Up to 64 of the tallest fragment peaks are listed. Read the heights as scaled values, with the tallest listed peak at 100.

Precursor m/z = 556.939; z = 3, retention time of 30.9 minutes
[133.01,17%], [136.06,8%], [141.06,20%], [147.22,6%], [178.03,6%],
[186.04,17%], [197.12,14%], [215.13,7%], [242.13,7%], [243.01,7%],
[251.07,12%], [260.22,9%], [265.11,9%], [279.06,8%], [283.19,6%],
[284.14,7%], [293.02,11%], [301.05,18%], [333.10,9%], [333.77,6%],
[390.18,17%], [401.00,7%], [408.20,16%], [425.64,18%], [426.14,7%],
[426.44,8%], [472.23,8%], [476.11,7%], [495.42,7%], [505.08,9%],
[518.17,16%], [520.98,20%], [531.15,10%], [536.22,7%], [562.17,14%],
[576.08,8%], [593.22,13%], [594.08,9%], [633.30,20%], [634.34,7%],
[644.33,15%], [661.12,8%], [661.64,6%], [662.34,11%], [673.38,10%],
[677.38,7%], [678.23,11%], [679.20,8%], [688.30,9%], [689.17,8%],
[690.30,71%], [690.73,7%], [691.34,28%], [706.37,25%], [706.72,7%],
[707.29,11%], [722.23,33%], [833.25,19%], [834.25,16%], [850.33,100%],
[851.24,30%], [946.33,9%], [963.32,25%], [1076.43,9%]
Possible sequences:
* [Carbamidomethyl]-KDYELLC[Carbamidomethyl]GDNTRK	likely
* K[Carbamidomethyl]DYELLC[Carbamidomethyl]GDNTRK	unlikely
Explained peaks for the first candidate: {"y(7)": 850.33, "y(6)": 690.30, "y(7) 13C": 851.24, "y(8)": 963.32, "b(5)": 706.37, "y(5)": 633.30, "b(2)": 301.05, "y(7)²⁺": 425.64, "b(1)": 186.04, "y(4)": 518.17, "b(4)": 593.22, "b(5)-H2O": 688.30, "y(9)": 1076.43, "imm Y": 136.06, "b(9)²⁺ or b(4)-NH3": 576.08, "y(5) 13C": 634.34}

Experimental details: The peptides result from digestion with trypsin. Fragmentation | HCD. Fragment tolerance: 0.5 m/z.